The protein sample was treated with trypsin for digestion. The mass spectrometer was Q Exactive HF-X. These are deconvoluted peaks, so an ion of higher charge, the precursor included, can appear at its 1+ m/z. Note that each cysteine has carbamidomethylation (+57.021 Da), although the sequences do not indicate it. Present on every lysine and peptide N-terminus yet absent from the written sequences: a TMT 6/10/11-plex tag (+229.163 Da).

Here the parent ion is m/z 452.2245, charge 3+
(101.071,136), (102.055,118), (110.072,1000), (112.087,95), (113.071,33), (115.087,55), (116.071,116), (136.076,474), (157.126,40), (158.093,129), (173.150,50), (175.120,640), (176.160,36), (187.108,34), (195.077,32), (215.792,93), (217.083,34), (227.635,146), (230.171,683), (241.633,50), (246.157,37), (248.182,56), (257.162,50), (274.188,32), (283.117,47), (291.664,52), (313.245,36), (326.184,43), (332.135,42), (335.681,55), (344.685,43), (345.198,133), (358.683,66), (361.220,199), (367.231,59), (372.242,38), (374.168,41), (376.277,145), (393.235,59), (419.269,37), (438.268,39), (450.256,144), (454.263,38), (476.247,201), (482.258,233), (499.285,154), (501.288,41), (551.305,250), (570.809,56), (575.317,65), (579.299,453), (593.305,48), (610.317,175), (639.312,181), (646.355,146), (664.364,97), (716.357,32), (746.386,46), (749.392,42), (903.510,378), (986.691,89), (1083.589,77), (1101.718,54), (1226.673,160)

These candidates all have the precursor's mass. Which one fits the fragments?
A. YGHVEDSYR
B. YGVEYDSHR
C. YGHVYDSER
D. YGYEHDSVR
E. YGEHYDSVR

E, i.e. YGEHYDSVR. Tally of matched b and y ions: 3 for A, 3 for B, 3 for C, 6 for D and 10 for E.

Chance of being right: 0.99
Assigned peaks: imm(E) (102.055); imm(H) (110.072); imm(R-NH3) (112.087); imm(Y) (136.076); y1-NH3 (158.093); y1 (175.120); internal SV (187.108); whole tag (230.171); y2-NH3 (257.162); y2 (274.188); b4 2+ (358.683); y3 (361.220); b1 (393.235); b2 (450.256); y4 (476.247); a3 (551.305); b3 (579.299); y5 (639.312); b4 (716.357)